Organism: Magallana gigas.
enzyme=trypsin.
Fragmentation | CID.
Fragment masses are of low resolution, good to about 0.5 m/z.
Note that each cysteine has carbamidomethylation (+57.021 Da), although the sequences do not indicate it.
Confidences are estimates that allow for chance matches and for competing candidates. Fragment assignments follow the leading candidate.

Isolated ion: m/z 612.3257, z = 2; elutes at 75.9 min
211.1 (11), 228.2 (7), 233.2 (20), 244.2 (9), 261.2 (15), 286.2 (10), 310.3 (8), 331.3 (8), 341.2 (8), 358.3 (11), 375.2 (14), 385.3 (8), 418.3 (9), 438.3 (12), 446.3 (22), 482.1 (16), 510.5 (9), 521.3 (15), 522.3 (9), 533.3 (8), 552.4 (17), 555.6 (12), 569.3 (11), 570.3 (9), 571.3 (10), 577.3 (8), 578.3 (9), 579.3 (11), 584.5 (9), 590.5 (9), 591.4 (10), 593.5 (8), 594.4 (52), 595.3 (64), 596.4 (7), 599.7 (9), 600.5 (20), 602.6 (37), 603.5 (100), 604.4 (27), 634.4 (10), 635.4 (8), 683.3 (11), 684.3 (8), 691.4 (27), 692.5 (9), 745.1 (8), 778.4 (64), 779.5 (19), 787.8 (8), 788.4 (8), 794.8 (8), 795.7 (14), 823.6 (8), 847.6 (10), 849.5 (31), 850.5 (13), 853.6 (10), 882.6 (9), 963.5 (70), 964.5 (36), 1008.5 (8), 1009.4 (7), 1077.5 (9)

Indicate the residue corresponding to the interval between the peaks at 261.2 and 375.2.
The distance between the peaks is 114.0, which fits the residue mass of asparagine (N), 114.0.

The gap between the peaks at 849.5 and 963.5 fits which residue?
The residue matching the gap of 114.0 is asparagine (N), residue mass 114.0.

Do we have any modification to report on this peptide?
No modification to report.

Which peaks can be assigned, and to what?
331.3 y3 +ALK | 604.4 y5 +CI | 691.4 y6 +S | 778.4 y7 +S | 849.5 y8 +A | 963.5 y9 +N | 261.2 b2 +LF | 375.2 b3 +N | 446.3 b4 +A | 533.3 b5 +S | 1077.5 b10 | 358.3 b3-NH3 | 233.2 a2 | 418.3 a4 | 603.5 parent-H2O^2 | 692.5 y6 iso1 | 779.5 y7 iso1 | 850.5 y8 iso1

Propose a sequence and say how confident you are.
LFNASSCIALK
Conf.: near certain, 99%
Other contenders: nothing close

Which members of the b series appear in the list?
b2, b3, b4, b5 and b10.

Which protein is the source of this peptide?
Coatomer subunit delta (CGI_10023524, K1QLP5), residues 646 to 656 (not unique: other genes encoding it, 5).